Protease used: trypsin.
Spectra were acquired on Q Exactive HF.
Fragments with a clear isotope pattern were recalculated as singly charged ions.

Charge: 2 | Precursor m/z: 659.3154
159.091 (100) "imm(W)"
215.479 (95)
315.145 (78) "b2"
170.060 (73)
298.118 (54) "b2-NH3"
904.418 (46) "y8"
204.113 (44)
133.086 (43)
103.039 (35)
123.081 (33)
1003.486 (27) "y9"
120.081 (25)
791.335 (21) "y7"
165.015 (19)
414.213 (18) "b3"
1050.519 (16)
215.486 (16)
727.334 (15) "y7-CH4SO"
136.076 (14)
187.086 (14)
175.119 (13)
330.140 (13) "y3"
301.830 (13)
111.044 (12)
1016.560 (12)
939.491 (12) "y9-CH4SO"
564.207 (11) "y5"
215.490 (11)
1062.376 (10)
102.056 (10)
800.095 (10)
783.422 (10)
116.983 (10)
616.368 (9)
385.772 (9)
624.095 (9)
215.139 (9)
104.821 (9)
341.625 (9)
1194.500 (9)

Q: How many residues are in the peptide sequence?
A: Residues: 11.

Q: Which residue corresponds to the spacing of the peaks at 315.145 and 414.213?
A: Gap 99.068: valine (V), residue mass 99.068.

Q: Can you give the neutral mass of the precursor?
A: Applying (m/z − 1.00728) × 2 yields 1316.616 Da.

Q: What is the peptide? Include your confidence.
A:
#1 WQVINIM[Oxidation]SHSS: 0.99

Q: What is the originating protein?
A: Small ribosomal subunit protein uS17 (rpsQ, P73311), residues 71 to 81.